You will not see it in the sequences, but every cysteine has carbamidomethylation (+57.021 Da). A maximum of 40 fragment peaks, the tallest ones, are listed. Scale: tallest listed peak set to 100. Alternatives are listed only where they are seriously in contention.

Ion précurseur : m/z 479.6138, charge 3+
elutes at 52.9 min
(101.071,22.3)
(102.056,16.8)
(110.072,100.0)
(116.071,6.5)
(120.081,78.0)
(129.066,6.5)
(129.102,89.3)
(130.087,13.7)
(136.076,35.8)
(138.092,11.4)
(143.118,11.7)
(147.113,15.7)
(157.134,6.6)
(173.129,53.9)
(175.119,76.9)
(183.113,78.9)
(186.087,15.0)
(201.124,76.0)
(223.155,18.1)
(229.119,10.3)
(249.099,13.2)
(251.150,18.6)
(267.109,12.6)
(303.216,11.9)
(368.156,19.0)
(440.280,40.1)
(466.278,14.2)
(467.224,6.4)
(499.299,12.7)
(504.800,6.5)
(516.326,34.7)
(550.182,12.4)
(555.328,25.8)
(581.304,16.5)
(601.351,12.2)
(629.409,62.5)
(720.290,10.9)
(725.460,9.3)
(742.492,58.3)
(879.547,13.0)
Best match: EVVTEHLINKVR
Est. probability: 0.99
Next best: n/a
Molecular formula: C63H109N19O19
Matched intensity: 55%
Backbone bonds with an ion: 8 of 11
Protein: Cullin-3 (CUL3, Q13618)
Taxon: Homo sapiens
Observed mass: 1435.820 Da
Order taken from the database: E1-V2, N9-V11
Fragment ions: 102.056 a1 | 110.072 imm H | 175.119 y1 | 201.124 a2 | 223.155 int(HL-CO) | 229.119 b2 | 249.099 int(EH-H2O) | 251.150 int(HL) | 267.109 int(EH) | 368.156 int(TEH) | 440.280 y7^2+ | 467.224 int(VTEH) | 499.299 y4-NH3 | 504.800 y8^2+ | 516.326 y4 | 555.328 y9^2+ | 629.409 y5 | 725.460 y6-NH3 | 742.492 y6 | 879.547 y7
Apparently also in the isolation window: DCHHLGIQNNFDYKR (4+), giving 303.216 y2 | 466.278 y3 | 550.182 b4 | 581.304 y4 | 720.290 b6

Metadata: In terms of species, the sample is from Homo sapiens. Sample details: material: peripheral blood mononuclear cells; treatment: inflammatory stimulation; extract: cytoplasmic protein fraction; method: Q Exactive, shotgun LC-MS/MS. Digestion was done with trypsin. Fragmented by HCD.